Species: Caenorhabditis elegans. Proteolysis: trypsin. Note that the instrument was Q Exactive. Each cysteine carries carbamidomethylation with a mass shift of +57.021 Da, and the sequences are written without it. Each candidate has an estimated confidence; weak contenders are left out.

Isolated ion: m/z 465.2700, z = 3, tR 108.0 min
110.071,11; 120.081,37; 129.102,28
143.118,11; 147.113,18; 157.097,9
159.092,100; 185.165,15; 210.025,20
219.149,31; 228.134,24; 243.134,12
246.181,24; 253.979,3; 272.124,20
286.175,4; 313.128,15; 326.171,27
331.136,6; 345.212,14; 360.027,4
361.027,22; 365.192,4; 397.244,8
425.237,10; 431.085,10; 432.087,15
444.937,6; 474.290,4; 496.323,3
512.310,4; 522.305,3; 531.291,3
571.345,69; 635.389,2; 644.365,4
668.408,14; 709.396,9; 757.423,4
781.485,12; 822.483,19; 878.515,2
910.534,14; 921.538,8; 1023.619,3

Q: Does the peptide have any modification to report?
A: None to report.

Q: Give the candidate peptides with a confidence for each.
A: VGDVLEITAHVLK, probability 90%

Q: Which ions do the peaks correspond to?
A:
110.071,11 H immonium; 120.081,37 unknown; 129.102,28 a2
143.118,11 unknown; 147.113,18 y1; 157.097,9 b2
159.092,100 unknown; 185.165,15 unknown; 210.025,20 unknown
219.149,31 unknown; 228.134,24 unknown; 243.134,12 unknown
246.181,24 unknown; 253.979,3 unknown; 272.124,20 b3
286.175,4 int ITA; 313.128,15 unknown; 326.171,27 unknown
331.136,6 unknown; 345.212,14 unknown; 360.027,4 unknown
361.027,22 unknown; 365.192,4 unknown; 397.244,8 unknown
425.237,10 unknown; 431.085,10 unknown; 432.087,15 unknown
444.937,6 unknown; 474.290,4 unknown; 496.323,3 y4
512.310,4 y9^2; 522.305,3 unknown; 531.291,3 unknown
571.345,69 unknown; 635.389,2 unknown; 644.365,4 unknown
668.408,14 y6; 709.396,9 unknown; 757.423,4 unknown
781.485,12 y7; 822.483,19 unknown; 878.515,2 unknown
910.534,14 y8; 921.538,8 unknown; 1023.619,3 y9

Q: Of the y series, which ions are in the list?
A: y1, y4, y6, y7, y8 and y9.